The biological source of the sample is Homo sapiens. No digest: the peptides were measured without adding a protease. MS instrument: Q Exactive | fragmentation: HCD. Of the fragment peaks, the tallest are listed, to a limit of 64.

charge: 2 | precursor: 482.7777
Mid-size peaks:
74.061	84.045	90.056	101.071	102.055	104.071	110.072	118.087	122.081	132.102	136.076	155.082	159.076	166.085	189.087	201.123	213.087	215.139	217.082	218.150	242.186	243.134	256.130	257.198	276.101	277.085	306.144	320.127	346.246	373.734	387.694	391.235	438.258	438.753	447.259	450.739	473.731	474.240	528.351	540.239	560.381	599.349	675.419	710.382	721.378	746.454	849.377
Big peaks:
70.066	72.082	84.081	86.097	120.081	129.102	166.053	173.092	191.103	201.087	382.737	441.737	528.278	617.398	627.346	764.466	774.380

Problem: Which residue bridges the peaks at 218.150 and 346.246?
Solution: The two peaks differ by 128.096; this matches lysine (K), residue mass 128.095.

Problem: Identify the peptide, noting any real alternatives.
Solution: AEFGTLKKA (99%)

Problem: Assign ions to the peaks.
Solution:
y1 90.056
y2 218.150
y3 346.246
y5 560.381
y6 617.398
y7 764.466
y7²⁺ 382.737
y8²⁺ 447.259
b2 201.087
b8²⁺ 438.258
y2-NH3 201.123
y7-H2O 746.454
y7-H2O²⁺ 373.734
a2 173.092
GT internal 159.076
TL internal 215.139
LK internal 242.186
KK internal 257.198
FGT internal 306.144
immonium T 74.061
immonium E-H2O 84.045
immonium K-NH3 84.081
immonium L/I 86.097
immonium E 102.055
immonium F 120.081

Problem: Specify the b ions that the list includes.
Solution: b2 and b8.

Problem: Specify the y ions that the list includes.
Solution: y1, y2, y3, y5, y6, y7 and y8.

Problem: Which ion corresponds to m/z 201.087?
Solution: m/z 201.087 is assigned as b2, that is, the first 2 residues (AE), charge 1+.